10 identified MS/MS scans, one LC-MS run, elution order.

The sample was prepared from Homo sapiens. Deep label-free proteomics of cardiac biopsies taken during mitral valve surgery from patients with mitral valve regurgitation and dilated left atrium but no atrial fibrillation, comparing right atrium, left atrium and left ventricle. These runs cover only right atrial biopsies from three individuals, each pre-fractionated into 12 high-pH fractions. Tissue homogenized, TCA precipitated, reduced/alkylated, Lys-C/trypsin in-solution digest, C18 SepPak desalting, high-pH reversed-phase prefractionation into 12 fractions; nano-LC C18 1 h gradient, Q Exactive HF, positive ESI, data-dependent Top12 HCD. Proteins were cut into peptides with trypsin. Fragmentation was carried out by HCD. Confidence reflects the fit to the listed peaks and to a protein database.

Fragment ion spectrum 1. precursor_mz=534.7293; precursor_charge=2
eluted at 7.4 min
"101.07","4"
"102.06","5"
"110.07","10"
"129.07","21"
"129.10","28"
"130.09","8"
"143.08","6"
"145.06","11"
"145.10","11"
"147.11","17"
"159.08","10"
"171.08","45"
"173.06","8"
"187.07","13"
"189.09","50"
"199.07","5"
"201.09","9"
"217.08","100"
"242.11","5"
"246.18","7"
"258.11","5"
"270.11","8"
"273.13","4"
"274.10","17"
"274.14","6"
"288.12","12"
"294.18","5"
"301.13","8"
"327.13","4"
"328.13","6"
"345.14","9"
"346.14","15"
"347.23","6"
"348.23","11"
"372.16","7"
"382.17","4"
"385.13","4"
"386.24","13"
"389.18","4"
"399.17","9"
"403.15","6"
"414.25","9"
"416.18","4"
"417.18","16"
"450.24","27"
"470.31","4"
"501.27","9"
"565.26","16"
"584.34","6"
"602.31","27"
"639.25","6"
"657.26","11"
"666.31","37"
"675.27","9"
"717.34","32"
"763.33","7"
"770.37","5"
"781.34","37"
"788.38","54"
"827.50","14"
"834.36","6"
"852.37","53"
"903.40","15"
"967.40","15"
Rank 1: TN[+0.9840]ADTDGM[+15.9949]VK
Estimated probability: 0.99
Identified fragments: y1-H2O+ 129.10 | y1-NH3+ 130.09 | DG-CO internal 145.06 | y1+ 147.11 | N[+0.9840]A-CO internal 159.08 | DG internal 173.06 | N[+0.9840]A internal 187.07 | a2+ 189.09 | b2-H2O+ 199.07 | b2+ 217.08 | y2+ 246.18 | b3-H2O+ 270.11 | TDG internal 274.10 | b3+ 288.12 | y7-H2O++ 382.17 | b4-H2O+ 385.13 | y4-CH4SO+ 386.24 | b4+ 403.15 | y4+ 450.24 | y5-CH4SO+ 501.27 | y5+ 565.26 | y6-CH4SO+ 602.31 | y6+ 666.31 | y7-CH4SO+ 717.34 | y7-H2O+ 763.33 | y7+ 781.34 | y8-CH4SO+ 788.38 | y8-H2O+ 834.36 | y8+ 852.37 | y9-CH4SO+ 903.40 | y9+ 967.40

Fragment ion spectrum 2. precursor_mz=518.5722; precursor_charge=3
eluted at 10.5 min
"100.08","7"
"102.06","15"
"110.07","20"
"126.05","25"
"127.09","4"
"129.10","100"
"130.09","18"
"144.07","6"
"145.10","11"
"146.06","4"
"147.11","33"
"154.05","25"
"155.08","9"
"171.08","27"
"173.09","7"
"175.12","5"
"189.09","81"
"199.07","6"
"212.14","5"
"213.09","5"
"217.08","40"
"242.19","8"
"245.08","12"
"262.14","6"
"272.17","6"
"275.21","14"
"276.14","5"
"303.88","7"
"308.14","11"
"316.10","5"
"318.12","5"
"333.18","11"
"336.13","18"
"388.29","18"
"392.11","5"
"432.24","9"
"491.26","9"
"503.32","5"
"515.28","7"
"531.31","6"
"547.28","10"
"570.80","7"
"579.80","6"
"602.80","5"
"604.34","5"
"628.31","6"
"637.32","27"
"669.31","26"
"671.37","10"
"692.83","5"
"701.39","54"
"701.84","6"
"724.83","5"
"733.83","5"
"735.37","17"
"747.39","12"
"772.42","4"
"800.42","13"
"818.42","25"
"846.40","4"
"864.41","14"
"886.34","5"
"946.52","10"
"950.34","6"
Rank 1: SEDEM[+15.9949]KAS[+27.9949]EDLKK
Estimated probability: 0.85
Lower-ranked matches: other, probability 0.15
Identified fragments: imm(E) 102.06 | y1-H2O+ 129.10 | y1-NH3+ 130.09 | y1+ 147.11 | a2+ 189.09 | b2-H2O+ 199.07 | b2+ 217.08 | y2+ 275.21 | y3+ 388.29 | DEM[+15.9949] internal 392.11 | y4+ 503.32 | y9-CH4SO++ 515.28 | y9++ 547.28 | y10-H2O++ 602.80 | y11-CH4SO++ 637.32 | y11++ 669.31 | y12-CH4SO++ 701.84 | y12-H2O++ 724.83 | y12++ 733.83 | y6+ 747.39 | y7-H2O+ 800.42 | y7+ 818.42 | y8+ 946.52

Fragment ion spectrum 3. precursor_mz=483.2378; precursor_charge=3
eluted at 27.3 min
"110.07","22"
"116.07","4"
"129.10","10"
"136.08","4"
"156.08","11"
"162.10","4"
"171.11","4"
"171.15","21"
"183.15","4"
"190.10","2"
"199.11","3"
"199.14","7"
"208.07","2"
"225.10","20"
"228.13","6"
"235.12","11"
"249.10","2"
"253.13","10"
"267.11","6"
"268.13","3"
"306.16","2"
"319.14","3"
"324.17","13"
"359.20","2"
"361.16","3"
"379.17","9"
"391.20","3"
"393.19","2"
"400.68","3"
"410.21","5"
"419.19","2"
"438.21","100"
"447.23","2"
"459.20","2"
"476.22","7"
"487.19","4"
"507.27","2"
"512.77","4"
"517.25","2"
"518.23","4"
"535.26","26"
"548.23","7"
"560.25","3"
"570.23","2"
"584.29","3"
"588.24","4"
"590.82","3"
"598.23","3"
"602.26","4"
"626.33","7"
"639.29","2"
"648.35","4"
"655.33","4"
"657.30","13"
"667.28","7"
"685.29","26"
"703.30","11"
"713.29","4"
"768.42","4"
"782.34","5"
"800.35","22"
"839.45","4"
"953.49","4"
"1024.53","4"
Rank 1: SHVNPLPTGYEHP
Estimated probability: 0.99
Identified fragments: imm(H) 110.07 | y1+ 116.07 | imm(Y) 136.08 | PT-CO internal 171.11 | PT internal 199.11 | b2+ 225.10 | y2-H2O+ 235.12 | EH-H2O internal 249.10 | y2+ 253.13 | EH internal 267.11 | b5++ 268.13 | b3-H2O+ 306.16 | b3+ 324.17 | y7++ 400.68 | a4+ 410.21 | PTGY internal 419.19 | b4+ 438.21 | GYEH internal 487.19 | a5+ 507.27 | b5-H2O+ 517.25 | b5-NH3+ 518.23 | b5+ 535.26 | PTGYE internal 548.23 | y5+ 602.26 | b6+ 648.35 | y6-H2O+ 685.29 | y6+ 703.30 | y7-H2O+ 782.34 | y7+ 800.35

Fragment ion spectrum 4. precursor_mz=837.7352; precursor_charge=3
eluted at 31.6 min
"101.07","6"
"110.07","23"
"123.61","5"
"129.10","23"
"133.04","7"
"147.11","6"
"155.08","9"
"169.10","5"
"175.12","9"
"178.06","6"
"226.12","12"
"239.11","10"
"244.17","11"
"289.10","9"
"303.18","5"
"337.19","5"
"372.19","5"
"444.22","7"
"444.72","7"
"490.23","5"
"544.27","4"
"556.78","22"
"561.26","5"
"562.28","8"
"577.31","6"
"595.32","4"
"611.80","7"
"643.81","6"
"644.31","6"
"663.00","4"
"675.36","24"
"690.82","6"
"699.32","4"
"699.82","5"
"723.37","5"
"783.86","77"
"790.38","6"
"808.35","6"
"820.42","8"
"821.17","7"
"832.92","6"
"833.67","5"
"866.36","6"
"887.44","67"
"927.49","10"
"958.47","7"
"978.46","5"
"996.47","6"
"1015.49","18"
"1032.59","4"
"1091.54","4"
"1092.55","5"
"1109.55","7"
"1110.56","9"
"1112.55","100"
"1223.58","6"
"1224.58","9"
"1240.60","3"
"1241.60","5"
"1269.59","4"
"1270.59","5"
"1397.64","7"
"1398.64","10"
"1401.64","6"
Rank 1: HTEKVQDGTLC[+57.0215]QPGAPDIC[+57.0215]VAGR isolated at M+2
Estimated probability: 0.95
Identified fragments: imm(Q) 101.07 | imm(H) 110.07 | imm(C(cam)) 133.04 | PG internal 155.08 | AP internal 169.10 | y1+ 175.12 | QP internal 226.12 | b2+ 239.11 | C[+57.0215]Q internal 289.10 | y3+ 303.18 | y8++ 444.22 | y8++ M+1 444.72 | b9-NH3++ 490.23 | y11++ 556.78 | y5+ 562.28 | b5-H2O+ 577.31 | b5+ 595.32 | y12-H2O++ 611.80 | y6+ 675.36 | b12-NH3++ 690.82 | b12++ 699.32 | b12++ M+1 699.82 | b6+ 723.37 | y7+ 790.38 | y8+ 887.44 | y9+ 958.47 | b9-H2O+ 978.46 | b9+ 996.47 | y10+ 1015.49 | b10-H2O+ 1091.54 | b10-H2O+ M+1 1092.55 | b10+ 1109.55 | b10+ M+1 1110.56 | y11+ 1112.55 | y12-NH3+ 1223.58 | y12-NH3+ M+1 1224.58 | y12+ 1240.60 | a11+ 1241.60 | b11+ 1269.59 | b11+ M+1 1270.59 | b12+ 1397.64 | b12+ M+1 1398.64

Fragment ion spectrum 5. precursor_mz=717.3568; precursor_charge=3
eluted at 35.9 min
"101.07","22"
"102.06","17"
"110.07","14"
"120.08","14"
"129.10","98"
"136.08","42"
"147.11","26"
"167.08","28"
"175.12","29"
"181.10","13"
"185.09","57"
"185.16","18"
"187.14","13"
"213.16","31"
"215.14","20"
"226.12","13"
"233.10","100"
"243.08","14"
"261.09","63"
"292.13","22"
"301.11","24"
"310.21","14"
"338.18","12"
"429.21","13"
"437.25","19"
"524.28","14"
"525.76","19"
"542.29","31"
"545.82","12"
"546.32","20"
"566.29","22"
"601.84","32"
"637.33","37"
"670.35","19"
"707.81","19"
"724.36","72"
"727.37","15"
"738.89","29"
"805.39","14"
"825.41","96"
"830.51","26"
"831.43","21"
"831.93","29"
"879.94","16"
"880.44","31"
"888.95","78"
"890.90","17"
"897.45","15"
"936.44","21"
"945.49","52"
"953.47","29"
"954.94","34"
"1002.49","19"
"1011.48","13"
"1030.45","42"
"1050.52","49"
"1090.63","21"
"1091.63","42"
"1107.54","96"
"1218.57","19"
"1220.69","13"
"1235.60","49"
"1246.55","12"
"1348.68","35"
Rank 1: EMLN[+0.9840]GQKLQGPQTSAEVYR
Estimated probability: 0.95
Lower-ranked matches: EMLNGQ[+0.9840]KLQGPQTSAEVYR, probability 0.05
Localization is not certain.
Identified fragments (first sequence): imm(Q) 101.07 | a1+ 102.06 | imm(Y) 136.08 | y1+ 175.12 | PQ internal 226.12 | a2+ 233.10 | b2-H2O+ 243.08 | b2+ 261.09 | N[+0.9840]GQ internal 301.11 | y2+ 338.18 | N[+0.9840]GQK internal 429.21 | y3+ 437.25 | y9++ 525.76 | y4+ 566.29 | y5+ 637.33 | y6+ 724.36 | y13++ 738.89 | y7+ 825.41 | y15++ 831.43 | y15++ M+1 831.93 | y16-H2O++ 879.94 | y16-NH3++ 880.44 | y16++ 888.95 | b8-H2O+ 897.45 | y8-NH3+ 936.44 | y17++ 945.49 | y8+ 953.47 | y18-NH3++ 1002.49 | y9+ 1050.52 | y10+ 1107.54 | y11-NH3+ 1218.57 | y11+ 1235.60 | y12+ 1348.68

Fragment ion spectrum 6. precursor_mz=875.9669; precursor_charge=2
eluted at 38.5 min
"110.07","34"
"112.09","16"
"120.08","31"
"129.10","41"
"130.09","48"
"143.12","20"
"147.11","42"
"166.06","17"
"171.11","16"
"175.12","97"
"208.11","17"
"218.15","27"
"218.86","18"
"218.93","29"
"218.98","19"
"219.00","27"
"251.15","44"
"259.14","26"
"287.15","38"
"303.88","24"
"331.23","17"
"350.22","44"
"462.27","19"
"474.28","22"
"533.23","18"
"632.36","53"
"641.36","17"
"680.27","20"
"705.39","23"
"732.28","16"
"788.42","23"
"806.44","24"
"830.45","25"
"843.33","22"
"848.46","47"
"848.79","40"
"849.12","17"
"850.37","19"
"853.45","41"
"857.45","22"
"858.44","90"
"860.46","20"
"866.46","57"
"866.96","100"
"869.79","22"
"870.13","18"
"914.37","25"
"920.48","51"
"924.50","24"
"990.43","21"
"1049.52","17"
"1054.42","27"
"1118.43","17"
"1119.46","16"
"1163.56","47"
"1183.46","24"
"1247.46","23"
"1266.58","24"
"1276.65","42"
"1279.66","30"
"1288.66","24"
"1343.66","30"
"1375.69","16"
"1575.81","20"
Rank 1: GIFRINENTGSVSVTR isolated at M+1
Estimated probability: 0.99
Identified fragments: imm(R-NH3) 112.09 | imm(F) 120.08 | a2+ 143.12 | b2+ 171.11 | y1+ 175.12 | y2-NH3+ 259.14 | y4+ 462.27 | b4+ 474.28 | y7+ 705.39 | y8+ 806.44 | b7+ 830.45 | precursor-H2O++ 866.46 | precursor-NH3++ 866.96 | y9+ 920.48 | y10+ 1049.52 | y11+ 1163.56 | y12+ 1276.65 | b12+ 1288.66 | b13+ 1375.69 | b15+ 1575.81

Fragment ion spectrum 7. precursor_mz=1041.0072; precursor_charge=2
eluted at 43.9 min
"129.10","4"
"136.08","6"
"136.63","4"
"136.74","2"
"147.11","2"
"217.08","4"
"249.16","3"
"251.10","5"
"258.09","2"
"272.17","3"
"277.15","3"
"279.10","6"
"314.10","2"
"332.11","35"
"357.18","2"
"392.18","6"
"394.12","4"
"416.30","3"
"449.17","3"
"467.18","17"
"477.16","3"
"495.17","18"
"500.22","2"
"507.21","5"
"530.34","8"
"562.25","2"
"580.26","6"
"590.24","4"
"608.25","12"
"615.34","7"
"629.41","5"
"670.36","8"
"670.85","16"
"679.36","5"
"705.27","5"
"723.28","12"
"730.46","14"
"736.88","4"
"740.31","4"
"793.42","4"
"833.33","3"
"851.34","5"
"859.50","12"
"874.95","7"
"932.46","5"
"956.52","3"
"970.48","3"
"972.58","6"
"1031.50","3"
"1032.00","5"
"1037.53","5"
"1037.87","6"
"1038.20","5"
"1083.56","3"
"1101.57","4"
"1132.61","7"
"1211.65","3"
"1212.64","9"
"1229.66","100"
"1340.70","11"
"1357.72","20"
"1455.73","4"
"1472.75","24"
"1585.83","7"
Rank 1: TDDYLDQPC[+57.0215]LETVNRIK isolated at M+1
Estimated probability: 0.99
Identified fragments: y1-H2O+ 129.10 | imm(Y) 136.08 | y1+ 147.11 | b2+ 217.08 | YL-CO internal 249.16 | DY-CO internal 251.10 | PC[+57.0215] internal 258.09 | YL internal 277.15 | DY internal 279.10 | b3-H2O+ 314.10 | b3+ 332.11 | LDQ internal 357.18 | DYL internal 392.18 | DDY internal 394.12 | y3+ 416.30 | a4+ 467.18 | b4-H2O+ 477.16 | b4+ 495.17 | PC[+57.0215]LE internal 500.22 | DDYL internal 507.21 | y4+ 530.34 | a5+ 580.26 | b5-H2O+ 590.24 | b5+ 608.25 | y10++ 615.34 | y5+ 629.41 | y11-H2O++ 670.36 | y11-NH3++ 670.85 | y11++ 679.36 | b6-H2O+ 705.27 | b6+ 723.28 | y6+ 730.46 | y12++ 736.88 | y13++ 793.42 | b7-H2O+ 833.33 | b7+ 851.34 | y7+ 859.50 | y14++ 874.95 | y15++ 932.46 | y8+ 972.58 | precursor-H2O++ 1031.50 | precursor-NH3++ 1032.00 | y9+ 1132.61 | y10-H2O+ 1211.65 | y10-NH3+ 1212.64 | y10+ 1229.66 | y11-NH3+ 1340.70 | y11+ 1357.72 | y12-NH3+ 1455.73 | y12+ 1472.75 | y13+ 1585.83

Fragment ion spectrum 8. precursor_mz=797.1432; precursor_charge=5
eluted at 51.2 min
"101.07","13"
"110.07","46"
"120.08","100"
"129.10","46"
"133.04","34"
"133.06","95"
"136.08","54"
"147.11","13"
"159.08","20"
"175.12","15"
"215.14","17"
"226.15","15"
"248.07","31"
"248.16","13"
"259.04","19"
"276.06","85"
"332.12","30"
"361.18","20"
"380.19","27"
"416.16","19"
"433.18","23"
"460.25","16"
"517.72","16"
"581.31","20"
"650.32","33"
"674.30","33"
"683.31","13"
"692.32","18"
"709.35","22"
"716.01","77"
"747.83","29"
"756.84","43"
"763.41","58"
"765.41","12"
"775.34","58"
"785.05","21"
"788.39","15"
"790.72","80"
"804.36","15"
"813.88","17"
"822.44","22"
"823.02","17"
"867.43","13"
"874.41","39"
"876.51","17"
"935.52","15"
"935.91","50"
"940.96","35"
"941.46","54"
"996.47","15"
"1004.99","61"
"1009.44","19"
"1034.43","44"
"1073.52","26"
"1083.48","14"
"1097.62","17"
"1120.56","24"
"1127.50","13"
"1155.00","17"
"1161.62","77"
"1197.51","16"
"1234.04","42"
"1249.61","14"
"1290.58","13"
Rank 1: DC[+57.0215]FTC[+57.0215]SNC[+57.0215]KQVIGTGSFFPKGEDFYC[+57.0215]VTC[+57.0215]HETK isolated at M+2
Estimated probability: 0.85
Lower-ranked matches: DC[+57.0215]FTC[+57.0215]SN[+0.9840]C[+57.0215]KQVIGTGSFFPKGEDFYC[+57.0215]VTC[+57.0215]HETK isolated at M+1, probability 0.05
A deamidated peptide is hard to tell from a heavier isotope of the unmodified one.
Identified fragments (first sequence): imm(Q) 101.07 | imm(H) 110.07 | imm(F) 120.08 | y1-H2O+ 129.10 | imm(C(cam)) 133.04 | imm(Y) 136.08 | y1+ 147.11 | a2+ 248.07 | y2+ 248.16 | b2+ 276.06 | y8++ 517.72 | y6+ 775.34 | y21+++ 823.02 | y7+ 874.41 | y15++ 935.91 | y16++ 1009.44 | y8+ 1034.43 | y19++ 1155.00 | y9+ 1197.51 | y21++ 1234.04 | y22++ 1290.58

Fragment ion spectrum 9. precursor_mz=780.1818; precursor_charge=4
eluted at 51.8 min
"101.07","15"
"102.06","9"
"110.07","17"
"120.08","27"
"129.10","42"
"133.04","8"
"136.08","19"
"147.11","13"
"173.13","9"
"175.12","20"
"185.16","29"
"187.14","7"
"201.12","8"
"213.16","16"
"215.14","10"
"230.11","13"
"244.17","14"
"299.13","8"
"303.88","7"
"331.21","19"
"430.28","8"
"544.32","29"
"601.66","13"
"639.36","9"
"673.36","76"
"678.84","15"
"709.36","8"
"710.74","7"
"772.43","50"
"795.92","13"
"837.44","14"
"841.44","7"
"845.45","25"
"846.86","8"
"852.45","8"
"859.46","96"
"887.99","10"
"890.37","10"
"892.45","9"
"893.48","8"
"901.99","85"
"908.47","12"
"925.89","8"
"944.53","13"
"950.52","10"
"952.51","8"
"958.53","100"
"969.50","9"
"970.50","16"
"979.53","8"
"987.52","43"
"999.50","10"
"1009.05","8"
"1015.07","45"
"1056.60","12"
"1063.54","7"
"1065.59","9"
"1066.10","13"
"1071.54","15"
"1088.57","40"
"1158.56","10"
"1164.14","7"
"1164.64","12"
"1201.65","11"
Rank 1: LVEDTKHRPKENLELILTQSVENVGVR isolated at M+1
Estimated probability: 0.99
Identified fragments: imm(Q) 101.07 | imm(E) 102.06 | imm(H) 110.07 | y1+ 175.12 | a2+ 185.16 | LT-CO internal 187.14 | b2+ 213.16 | LT internal 215.14 | TQ internal 230.11 | y3+ 331.21 | y4+ 430.28 | y5+ 544.32 | b15+++ 601.66 | b16+++ 639.36 | y6+ 673.36 | b18+++ 710.74 | y7+ 772.43 | b14++ 845.45 | y8+ 859.46 | b15-NH3++ 893.48 | b15++ 901.99 | b16++ 958.53 | y9-H2O+ 969.50 | y9-NH3+ 970.50 | b8+ 979.53 | y9+ 987.52 | b17++ 1015.07 | b18-H2O++ 1056.60 | b18++ 1065.59 | b18++ M+1 1066.10 | y10-NH3+ 1071.54 | y10+ 1088.57 | b20-H2O++ 1164.14 | b20-H2O++ M+1 1164.64 | y11+ 1201.65

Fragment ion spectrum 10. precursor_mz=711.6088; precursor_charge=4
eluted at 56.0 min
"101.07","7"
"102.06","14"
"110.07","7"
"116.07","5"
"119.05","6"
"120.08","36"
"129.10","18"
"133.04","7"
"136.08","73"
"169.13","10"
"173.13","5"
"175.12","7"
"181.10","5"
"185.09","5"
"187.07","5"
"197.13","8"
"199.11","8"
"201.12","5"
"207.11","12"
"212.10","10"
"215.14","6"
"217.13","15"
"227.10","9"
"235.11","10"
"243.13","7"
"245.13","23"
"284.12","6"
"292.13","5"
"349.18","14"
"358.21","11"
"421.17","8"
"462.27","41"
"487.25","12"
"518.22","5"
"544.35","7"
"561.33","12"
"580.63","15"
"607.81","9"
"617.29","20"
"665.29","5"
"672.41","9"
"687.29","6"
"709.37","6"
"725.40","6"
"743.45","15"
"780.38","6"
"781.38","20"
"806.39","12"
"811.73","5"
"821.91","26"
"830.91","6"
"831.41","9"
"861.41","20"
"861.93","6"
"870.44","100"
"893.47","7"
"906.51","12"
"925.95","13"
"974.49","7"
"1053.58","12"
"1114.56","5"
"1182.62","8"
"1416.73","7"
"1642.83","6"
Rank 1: YAGEPVPFIEPPESFEFYAQQLRK isolated at M+1
Estimated probability: 0.99
Identified fragments: imm(Q) 101.07 | imm(E) 102.06 | imm(F) 120.08 | y1-H2O+ 129.10 | imm(Y) 136.08 | PV-CO internal 169.13 | GE internal 187.07 | PV internal 197.13 | EP-CO internal 199.11 | a2+ 207.11 | IE-CO internal 215.14 | PF-CO internal 217.13 | EP internal 227.10 | b2+ 235.11 | IE internal 243.13 | PF internal 245.13 | GEP internal 284.12 | b3+ 292.13 | PFI internal 358.21 | b4+ 421.17 | PFIE internal 487.25 | b5+ 518.22 | y4+ 544.35 | y14+++ 580.63 | b6+ 617.29 | y5+ 672.41 | PPESFE internal 687.29 | y6+ 743.45 | y13++ 821.91 | b8+ 861.41 | y14-NH3++ 861.93 | y14++ 870.44 | y7+ 906.51 | y15-H2O++ 925.95 | b9+ 974.49 | y8+ 1053.58 | y9+ 1182.62 | y11+ 1416.73 | y13+ 1642.83